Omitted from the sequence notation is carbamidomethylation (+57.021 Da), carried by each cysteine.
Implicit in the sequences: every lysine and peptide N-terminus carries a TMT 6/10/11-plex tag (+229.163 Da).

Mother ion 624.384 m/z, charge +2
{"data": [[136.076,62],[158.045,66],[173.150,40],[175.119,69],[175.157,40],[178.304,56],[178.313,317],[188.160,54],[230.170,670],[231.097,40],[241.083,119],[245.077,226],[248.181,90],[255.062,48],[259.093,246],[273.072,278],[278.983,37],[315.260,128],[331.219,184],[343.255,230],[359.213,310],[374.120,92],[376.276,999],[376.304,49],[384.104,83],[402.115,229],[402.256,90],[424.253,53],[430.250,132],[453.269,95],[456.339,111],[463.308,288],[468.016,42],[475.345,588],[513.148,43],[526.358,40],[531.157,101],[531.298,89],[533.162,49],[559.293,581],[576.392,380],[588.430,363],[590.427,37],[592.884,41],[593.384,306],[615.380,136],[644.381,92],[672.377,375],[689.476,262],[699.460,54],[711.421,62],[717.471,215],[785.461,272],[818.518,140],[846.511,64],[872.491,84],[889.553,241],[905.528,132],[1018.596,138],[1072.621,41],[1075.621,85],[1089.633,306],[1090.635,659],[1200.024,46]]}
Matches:
  EAEILSK (0.65)
  EAELLSK (0.35)
The sequence fits with Ile and with Leu.
Neutral mass: 1246.753 Da
Identified fragments, taking the likeliest candidate:
y1: 376.276
intact tag: 230.170
b3: 559.293
y3: 576.392
b4: 672.377
b1: 359.213
y2: 463.308
b5: 785.461
y4: 689.476
y6: 889.553
a1: 331.219
y5: 818.518
parent-18^2: 615.380
b2: 430.250
a4: 644.381
a2: 402.256
a3: 531.298
b6: 872.491

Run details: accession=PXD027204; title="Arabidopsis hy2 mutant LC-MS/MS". Derived from Arabidopsis thaliana. Sample details: strain: Col-4; material: seedlings; genotype: wild type; medium: half-strength Murashige and Skoog, 1% sucrose, agar; fraction: 5. For digestion, trypsin was used. Recorded with HCD fragmentation (instrument: Orbitrap Fusion Lumos).